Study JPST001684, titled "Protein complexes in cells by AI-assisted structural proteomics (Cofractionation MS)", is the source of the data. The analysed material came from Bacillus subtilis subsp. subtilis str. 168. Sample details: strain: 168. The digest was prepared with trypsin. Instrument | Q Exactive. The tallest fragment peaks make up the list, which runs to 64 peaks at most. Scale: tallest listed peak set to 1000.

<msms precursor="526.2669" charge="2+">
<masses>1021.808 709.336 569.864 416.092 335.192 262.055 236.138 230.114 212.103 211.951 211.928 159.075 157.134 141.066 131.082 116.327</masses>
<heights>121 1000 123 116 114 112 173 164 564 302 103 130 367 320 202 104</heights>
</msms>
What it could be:
* GTAIGETSSTK, probability 90%
Mods: none; Formula: C42H74N12O19; Monoisotopic mass: 1050.5193 Da; Mass error: -0.1 ppm; Explained intensity: 62%; Cleavages seen: 4 of 10; Organism: Bacillus subtilis; Stretches of unproven order: G1-T2, G5-S8, S9-K11
Matched peaks:
y7	709.336
b3-H2O	212.103
b2-H2O	141.066
a2	131.082
b3	230.114
b2	159.075
y3	335.192